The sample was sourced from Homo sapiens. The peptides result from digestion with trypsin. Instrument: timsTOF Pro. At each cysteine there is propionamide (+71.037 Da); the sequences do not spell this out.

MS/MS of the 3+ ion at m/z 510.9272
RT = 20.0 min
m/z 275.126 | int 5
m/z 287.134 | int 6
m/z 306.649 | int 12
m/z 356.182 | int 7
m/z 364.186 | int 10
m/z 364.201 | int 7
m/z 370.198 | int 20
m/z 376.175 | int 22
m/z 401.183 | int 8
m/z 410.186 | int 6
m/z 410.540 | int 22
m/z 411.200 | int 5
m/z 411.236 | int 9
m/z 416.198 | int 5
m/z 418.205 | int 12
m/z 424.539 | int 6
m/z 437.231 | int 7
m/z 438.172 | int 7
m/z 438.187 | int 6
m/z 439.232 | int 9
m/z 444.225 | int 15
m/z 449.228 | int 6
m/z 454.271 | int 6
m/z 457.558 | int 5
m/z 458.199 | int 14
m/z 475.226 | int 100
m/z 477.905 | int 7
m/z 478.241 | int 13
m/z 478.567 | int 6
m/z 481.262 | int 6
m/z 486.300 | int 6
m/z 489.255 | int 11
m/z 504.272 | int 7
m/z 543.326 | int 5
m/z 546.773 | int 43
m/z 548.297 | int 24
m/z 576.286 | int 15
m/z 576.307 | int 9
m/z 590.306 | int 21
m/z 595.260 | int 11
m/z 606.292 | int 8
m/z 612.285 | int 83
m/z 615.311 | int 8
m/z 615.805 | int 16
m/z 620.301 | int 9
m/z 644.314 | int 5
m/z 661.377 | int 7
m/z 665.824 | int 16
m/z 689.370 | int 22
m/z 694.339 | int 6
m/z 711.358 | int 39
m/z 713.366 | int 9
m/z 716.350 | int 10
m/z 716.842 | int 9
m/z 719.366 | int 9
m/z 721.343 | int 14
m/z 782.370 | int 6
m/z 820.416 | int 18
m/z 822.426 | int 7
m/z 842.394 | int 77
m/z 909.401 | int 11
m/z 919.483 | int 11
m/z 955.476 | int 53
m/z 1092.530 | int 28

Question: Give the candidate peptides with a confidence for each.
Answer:
  VTTHHLMVHGNER (99%)

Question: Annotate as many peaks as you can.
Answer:
- y3, 418.21
- y4, 475.23
- y5, 612.29
- y5 2+, 306.65
- y6, 711.36
- y6 2+, 356.18
- y7, 842.39
- y8, 955.48
- y8 2+, 478.24
- y9, 1092.53
- y9 2+, 546.77
- y10 2+, 615.31
- y10 3+, 410.54
- y11 2+, 665.82
- y12 2+, 716.35
- y12 3+, 477.91
- b4, 439.23
- b5, 576.29
- b6, 689.37
- b7, 820.42
- b8, 919.48
- y2-NH3, 287.13
- y3-NH3, 401.18
- y4-NH3, 458.20
- y5-NH3, 595.26
- y6-NH3, 694.34
- y10-H2O 2+, 606.29
- a4, 411.24
- a5, 548.30
- a6, 661.38
- int HH, 275.13
- int THH, 376.18
- int HGNE, 438.17
- int HLMV, 481.26
- int THHL, 489.26